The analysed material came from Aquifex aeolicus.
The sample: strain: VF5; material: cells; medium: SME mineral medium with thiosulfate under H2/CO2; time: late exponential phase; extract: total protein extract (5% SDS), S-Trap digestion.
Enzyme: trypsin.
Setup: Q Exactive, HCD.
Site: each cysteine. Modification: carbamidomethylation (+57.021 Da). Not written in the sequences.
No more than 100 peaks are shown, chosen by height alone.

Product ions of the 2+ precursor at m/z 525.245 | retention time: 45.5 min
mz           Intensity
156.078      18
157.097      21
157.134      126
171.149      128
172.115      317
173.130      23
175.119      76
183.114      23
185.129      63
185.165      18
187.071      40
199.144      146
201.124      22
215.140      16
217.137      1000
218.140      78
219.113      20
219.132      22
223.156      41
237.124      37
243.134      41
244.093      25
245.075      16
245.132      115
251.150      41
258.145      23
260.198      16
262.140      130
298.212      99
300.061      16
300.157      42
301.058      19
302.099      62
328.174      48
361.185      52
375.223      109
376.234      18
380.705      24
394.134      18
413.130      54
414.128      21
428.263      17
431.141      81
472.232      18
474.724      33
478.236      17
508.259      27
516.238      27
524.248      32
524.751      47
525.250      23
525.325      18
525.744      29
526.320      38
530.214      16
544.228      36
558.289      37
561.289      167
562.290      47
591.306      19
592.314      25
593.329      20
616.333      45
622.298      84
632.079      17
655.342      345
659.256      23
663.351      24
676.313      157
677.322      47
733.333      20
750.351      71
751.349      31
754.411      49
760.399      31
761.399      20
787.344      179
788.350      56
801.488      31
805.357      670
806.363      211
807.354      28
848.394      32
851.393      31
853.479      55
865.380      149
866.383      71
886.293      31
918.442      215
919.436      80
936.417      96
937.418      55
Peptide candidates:
  MIEN(+0.98)GEIDK (confident)
PTMs: deamidation on N4
Monoisotopic mass: 1048.4747 Da
Protein: Small ribosomal subunit protein bS20 (rpsT, O67643)
Species: Aquifex aeolicus
Peak assignments: 262.14 y2; 375.22 y3; 561.29 y5; 676.31 y6; 805.36 y7; 918.44 y8; 245.13 b2; 787.34 y7-H2O; 217.14 a2; 516.24 prec-H2O²⁺; 187.07 int GE; 215.14 int IE-CO; 243.13 int IE; 245.08 int EN(+0.98); 300.16 int GEI; 302.10 int EN(+0.98)G; 431.14 int EN(+0.98)GE; 218.14 a2 isotope; 562.29 y5 isotope; 677.32 y6 isotope; 788.35 y7-H2O isotope; 806.36 y7 isotope